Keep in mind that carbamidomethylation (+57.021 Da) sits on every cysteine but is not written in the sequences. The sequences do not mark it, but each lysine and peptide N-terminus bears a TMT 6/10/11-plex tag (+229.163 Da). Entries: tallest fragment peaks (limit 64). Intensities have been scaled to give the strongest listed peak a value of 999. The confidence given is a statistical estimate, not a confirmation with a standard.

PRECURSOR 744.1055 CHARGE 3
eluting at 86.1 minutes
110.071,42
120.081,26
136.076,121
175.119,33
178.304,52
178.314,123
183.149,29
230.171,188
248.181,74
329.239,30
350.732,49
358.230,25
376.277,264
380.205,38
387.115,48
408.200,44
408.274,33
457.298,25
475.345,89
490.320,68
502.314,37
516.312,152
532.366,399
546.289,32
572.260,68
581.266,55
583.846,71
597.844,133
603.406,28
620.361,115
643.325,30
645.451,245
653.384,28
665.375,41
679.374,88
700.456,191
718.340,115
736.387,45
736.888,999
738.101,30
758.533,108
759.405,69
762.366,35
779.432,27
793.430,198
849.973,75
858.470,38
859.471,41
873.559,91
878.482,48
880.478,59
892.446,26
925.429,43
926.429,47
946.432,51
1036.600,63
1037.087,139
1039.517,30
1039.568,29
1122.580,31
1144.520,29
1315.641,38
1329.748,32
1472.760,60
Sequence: VKESEYYDILGVK
Certainty: confident, 99%
Runners-up: nothing close
Elemental formula: C95[13C]12H171N18[15N]3O29 | Calculated monoisotopic mass: 2229.2865 Da | Mass error: +3.7 ppm | Share of listed intensity explained: 59% | Cleavages seen: 10 of 12 | Protein match: (thale cress) hypothetical protein (At4g39150, A0A384LIF6) | Protein positions: 2-14 | Order not shown by the fragments: K2-E3, S4-E5
What each peak is:
110.071,42 [unassigned]
120.081,26 [unassigned]
136.076,121 [imm Y]
175.119,33 [unassigned]
178.304,52 [unassigned]
178.314,123 [unassigned]
183.149,29 [unassigned]
230.171,188 [intact tag]
248.181,74 [unassigned]
329.239,30 [b1]
350.732,49 [unassigned]
358.230,25 [unassigned]
376.277,264 [y1]
380.205,38 [unassigned]
387.115,48 [unassigned]
408.200,44 [unassigned]
408.274,33 [b3++]
457.298,25 [unassigned]
475.345,89 [y2]
490.320,68 [unassigned]
502.314,37 [unassigned]
516.312,152 [b5++]
532.366,399 [y3]
546.289,32 [unassigned]
572.260,68 [unassigned]
581.266,55 [unassigned]
583.846,71 [unassigned]
597.844,133 [b6++]
603.406,28 [unassigned]
620.361,115 [unassigned]
643.325,30 [unassigned]
645.451,245 [y4]
653.384,28 [unassigned]
665.375,41 [unassigned]
679.374,88 [b7++]
700.456,191 [unassigned]
718.340,115 [unassigned]
736.387,45 [unassigned]
736.888,999 [b8++]
738.101,30 [p-H2O+++]
758.533,108 [y5]
759.405,69 [unassigned]
762.366,35 [unassigned]
779.432,27 [unassigned]
793.430,198 [b9++]
849.973,75 [b10++]
858.470,38 [unassigned]
859.471,41 [unassigned]
873.559,91 [y6]
878.482,48 [b11++]
880.478,59 [unassigned]
892.446,26 [unassigned]
925.429,43 [unassigned]
926.429,47 [unassigned]
946.432,51 [unassigned]
1036.600,63 [unassigned]
1037.087,139 [unassigned]
1039.517,30 [unassigned]
1039.568,29 [unassigned]
1122.580,31 [unassigned]
1144.520,29 [unassigned]
1315.641,38 [unassigned]
1329.748,32 [unassigned]
1472.760,60 [b8]

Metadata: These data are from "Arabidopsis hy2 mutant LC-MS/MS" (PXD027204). The biological source of the sample is Arabidopsis thaliana. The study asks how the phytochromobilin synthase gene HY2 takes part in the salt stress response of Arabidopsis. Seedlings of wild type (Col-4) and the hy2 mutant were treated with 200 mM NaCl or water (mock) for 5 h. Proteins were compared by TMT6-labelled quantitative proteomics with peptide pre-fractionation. Sample details: strain: Col-4; material: seedlings; genotype: wild type; medium: half-strength Murashige and Skoog, 1% sucrose, agar; fraction: 5. The digesting enzyme was trypsin. Instrument: Orbitrap Fusion Lumos (fragmentation by HCD).